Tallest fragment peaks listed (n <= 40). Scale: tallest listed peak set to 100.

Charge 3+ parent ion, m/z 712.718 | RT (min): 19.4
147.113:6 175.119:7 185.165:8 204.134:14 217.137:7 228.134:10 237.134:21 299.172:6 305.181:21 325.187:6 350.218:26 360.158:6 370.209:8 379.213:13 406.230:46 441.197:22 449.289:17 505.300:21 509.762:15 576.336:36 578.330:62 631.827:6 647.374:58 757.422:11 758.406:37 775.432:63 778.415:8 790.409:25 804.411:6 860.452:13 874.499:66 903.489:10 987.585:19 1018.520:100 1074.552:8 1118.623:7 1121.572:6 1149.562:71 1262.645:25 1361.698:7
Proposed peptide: VHIVEPDLDMLVQAAVTTGK
Estimated probability: 0.99
Formula: C94H158N24O30S | Calculated mass: 2135.1296 Da | Explained intensity: 92% | Backbone bonds with an ion: 17 of 19 | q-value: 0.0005 | Neutral mass: 2135.132 Da
Peak labels: {"1018.52": "b9", "1149.56": "b10", "874.50": "y9", "775.43": "y8", "578.33": "b5", "647.37": "y7", "406.23": "y4", "758.41": "y8-17", "576.34": "y6", "350.22": "b3", "790.41": "b7", "1262.65": "b11", "441.20": "internal VEPD", "237.13": "b2", "505.30": "y5", "305.18": "y3", "987.59": "y10", "449.29": "b4", "509.76": "b9^2+", "204.13": "y2", "379.21": "y8-18^2+", "757.42": "y8-18", "228.13": "internal VQ", "903.49": "b8", "370.21": "internal VQAA", "1118.62": "y11", "147.11": "y1", "299.17": "internal VQA", "631.83": "b11^2+", "360.16": "internal LDM", "1121.57": "a10"}

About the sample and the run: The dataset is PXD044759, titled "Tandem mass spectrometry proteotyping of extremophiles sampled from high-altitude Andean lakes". Recorded for this sample: organism: unclassified Chromatiaceae bacterium; strain: isolate SS13; material: cells. Peptides were produced with trypsin as the protease. Data were collected on Q Exactive HF.